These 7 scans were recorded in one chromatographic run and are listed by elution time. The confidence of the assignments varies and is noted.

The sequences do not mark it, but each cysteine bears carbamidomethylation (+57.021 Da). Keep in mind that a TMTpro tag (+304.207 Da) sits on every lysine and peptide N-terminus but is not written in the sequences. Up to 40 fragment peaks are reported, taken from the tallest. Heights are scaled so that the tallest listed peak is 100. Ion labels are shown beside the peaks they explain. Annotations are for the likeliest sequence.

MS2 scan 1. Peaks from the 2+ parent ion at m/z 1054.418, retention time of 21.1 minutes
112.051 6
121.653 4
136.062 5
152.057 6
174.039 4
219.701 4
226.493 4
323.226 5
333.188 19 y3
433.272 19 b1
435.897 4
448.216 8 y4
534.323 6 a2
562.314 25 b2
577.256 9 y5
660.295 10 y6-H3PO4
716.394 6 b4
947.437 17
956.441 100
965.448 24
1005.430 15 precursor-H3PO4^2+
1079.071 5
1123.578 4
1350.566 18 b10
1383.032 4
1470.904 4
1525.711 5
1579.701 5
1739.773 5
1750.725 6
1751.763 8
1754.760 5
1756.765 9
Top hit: QEPGGSHGS[Phospho]ET[Phospho]EDTGR
P(correct): 45%
Could also be: QEPGGS[Phospho]HGSET[Phospho]EDTGR, probability 35%; QEPGGS[Phospho]HGS[Phospho]ETEDTGR, probability 5%

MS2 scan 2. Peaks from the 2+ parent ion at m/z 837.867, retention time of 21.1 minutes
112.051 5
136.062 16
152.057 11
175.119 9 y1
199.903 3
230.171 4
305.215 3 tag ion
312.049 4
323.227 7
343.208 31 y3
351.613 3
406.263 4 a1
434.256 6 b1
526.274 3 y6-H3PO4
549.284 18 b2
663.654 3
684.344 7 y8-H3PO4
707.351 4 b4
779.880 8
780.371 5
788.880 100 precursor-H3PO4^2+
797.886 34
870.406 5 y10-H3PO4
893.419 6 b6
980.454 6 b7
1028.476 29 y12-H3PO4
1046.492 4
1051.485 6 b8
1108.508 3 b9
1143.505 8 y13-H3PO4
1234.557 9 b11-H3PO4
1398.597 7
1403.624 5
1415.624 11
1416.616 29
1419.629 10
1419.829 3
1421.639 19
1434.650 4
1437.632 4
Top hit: EDGTGESAGGS[Phospho]PAR
P(correct): 99%
Calculated monoisotopic mass: 1673.7219 Da; Explained intensity: 56%

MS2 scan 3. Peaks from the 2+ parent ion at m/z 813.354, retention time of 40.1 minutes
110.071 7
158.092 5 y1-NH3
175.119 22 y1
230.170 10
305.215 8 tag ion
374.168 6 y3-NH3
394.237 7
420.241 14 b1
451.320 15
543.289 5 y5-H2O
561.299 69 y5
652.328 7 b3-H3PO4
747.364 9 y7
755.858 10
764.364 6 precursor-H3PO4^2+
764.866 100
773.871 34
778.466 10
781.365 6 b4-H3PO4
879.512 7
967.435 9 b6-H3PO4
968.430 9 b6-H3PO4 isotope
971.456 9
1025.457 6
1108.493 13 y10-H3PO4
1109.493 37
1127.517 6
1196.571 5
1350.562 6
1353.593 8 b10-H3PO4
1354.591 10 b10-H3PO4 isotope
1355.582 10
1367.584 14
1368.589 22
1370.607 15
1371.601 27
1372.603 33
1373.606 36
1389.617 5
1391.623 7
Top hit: DYS[Phospho]EADGLSER
P(correct): 99%
Calculated monoisotopic mass: 1624.6943 Da; Explained intensity: 32%

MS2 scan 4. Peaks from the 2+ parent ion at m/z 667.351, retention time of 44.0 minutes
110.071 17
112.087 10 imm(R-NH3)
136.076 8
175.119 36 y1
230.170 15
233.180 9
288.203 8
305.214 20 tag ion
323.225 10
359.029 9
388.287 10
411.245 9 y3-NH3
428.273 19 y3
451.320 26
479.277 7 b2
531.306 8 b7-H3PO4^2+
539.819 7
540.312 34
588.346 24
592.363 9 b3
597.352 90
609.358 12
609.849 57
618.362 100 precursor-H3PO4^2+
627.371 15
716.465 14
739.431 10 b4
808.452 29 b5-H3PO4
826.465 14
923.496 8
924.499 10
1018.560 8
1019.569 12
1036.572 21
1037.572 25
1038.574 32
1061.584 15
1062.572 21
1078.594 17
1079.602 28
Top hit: SSLFS[Phospho]PRR
P(correct): 99%
Calculated monoisotopic mass: 1332.6876 Da; Explained intensity: 31%

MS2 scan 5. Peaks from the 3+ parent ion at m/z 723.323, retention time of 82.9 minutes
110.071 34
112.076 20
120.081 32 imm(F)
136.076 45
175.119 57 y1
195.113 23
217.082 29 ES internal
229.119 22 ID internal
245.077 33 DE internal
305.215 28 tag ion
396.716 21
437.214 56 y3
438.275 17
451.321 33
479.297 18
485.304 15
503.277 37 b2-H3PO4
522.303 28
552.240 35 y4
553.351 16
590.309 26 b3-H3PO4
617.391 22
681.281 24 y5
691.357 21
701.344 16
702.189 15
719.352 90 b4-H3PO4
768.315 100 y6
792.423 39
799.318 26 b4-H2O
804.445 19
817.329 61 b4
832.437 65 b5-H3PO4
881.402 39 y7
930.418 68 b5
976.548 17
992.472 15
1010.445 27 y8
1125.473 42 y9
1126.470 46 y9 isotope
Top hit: S[Phospho]ESELIDELSEDFDR
P(correct): 85%
Could also be: SES[Phospho]ELIDELSEDFDR, probability 15%
Calculated monoisotopic mass: 2166.9530 Da; Explained intensity: 69%

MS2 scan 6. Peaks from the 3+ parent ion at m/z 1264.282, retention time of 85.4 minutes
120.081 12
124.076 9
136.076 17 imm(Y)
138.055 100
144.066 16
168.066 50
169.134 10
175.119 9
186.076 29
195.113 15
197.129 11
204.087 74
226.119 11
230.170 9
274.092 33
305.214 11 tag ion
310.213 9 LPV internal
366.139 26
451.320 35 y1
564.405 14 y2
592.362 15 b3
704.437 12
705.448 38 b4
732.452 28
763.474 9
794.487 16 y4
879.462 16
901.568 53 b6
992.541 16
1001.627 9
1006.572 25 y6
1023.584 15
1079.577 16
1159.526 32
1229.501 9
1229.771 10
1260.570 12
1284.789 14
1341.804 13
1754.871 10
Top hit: SISLPVPVLVEDTSSSSEYGS[Phospho]VS[Phospho]PDTELK
P(correct): 10%
Could also be: SISLPVPVLVEDTSSSS[Phospho]EYGSVS[Phospho]PDTELK, probability 10%; SISLPVPVLVEDTS[Phospho]SSSEYGSVS[Phospho]PDTELK, probability 10%; SISLPVPVLVEDTSS[Phospho]SSEYGSVS[Phospho]PDTELK, probability 10%

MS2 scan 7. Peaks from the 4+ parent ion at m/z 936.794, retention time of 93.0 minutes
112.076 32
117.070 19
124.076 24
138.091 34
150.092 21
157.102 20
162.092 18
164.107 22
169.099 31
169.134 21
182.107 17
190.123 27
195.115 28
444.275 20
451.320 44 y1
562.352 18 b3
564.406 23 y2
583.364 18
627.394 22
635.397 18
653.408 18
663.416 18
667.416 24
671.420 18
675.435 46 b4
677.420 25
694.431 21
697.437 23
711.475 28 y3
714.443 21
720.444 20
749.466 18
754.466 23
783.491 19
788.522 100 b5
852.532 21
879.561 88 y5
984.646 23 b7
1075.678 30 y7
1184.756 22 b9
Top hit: LGSLLPVLSPTSLPS[Phospho]PLPATLETPVPAFLK
P(correct): 35%
Could also be: LGSLLPVLSPTSLPSPLPATLET[Phospho]PVPAFLK, probability 25%; LGSLLPVLSPTS[Phospho]LPSPLPATLETPVPAFLK, probability 10%; LGSLLPVLSPT[Phospho]SLPSPLPATLETPVPAFLK, probability 5%

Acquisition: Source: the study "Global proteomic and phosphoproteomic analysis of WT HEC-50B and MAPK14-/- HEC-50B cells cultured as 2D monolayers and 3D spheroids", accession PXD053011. Species: Homo sapiens. Conditions of this sample: strain: HEC-50B; material: cells; time: 12 days culture; extract: phosphopeptides (Fe-NTA enrichment); mixed conditions: wild type and MAPK14 knockout, 2D monolayer and 3D spheroid; fraction: 1. Enzymatic digestion was performed using trypsin. MS2 spectra: HCD, acquired on Orbitrap Exploris 480.